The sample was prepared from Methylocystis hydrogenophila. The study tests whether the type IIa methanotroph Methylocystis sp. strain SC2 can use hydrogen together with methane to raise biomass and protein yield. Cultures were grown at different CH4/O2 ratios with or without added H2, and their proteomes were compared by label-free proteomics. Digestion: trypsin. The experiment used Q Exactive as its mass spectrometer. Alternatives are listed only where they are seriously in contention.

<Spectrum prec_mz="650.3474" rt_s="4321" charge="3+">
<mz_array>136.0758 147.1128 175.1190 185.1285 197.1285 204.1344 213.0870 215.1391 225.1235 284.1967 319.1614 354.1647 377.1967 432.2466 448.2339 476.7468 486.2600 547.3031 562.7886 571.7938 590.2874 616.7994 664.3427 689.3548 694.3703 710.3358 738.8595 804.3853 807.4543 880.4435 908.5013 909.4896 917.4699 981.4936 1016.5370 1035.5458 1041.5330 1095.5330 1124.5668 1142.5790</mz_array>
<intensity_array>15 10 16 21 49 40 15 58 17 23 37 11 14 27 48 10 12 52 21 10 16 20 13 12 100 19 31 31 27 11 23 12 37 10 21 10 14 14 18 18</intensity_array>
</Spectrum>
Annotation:
ion	m/z
y1	175.1190
y3	377.1967
y4	448.2339
b9-18^2	476.7468
y5	547.3031
b11-18^2	562.7886
b11^2	571.7938
y6	694.3703
y7	807.4543
y8	908.5013
b10	1041.5330
b11-18	1124.5668
b11	1142.5790
Best candidate: LSERPQTGTATLFVAAMR (0.90)
PTMs: none
Molecular formula: C84H141N25O26S
Calculated monoisotopic mass: 1948.0200 Da
Precursor mass error: +0.2 ppm
Intensity explained: 39%
Bond coverage: 7 of 17
Protein match: Tol-Pal system protein TolQ (tolQ, A0ABX6EGM0)
Residues: 83-100
Neutral mass: 1948.020 Da
Order taken from the database: L1-A10, A16-M17
Further peaks fit a co-eluting peptide: EIETPFHNTGLYDLDGK/3 at m/z 650.31, with y1 147.1128, y2 204.1344, y3 319.1614, y4 432.2466, y6 710.3358, y8 880.4435, y9 981.4936, y10 1095.5330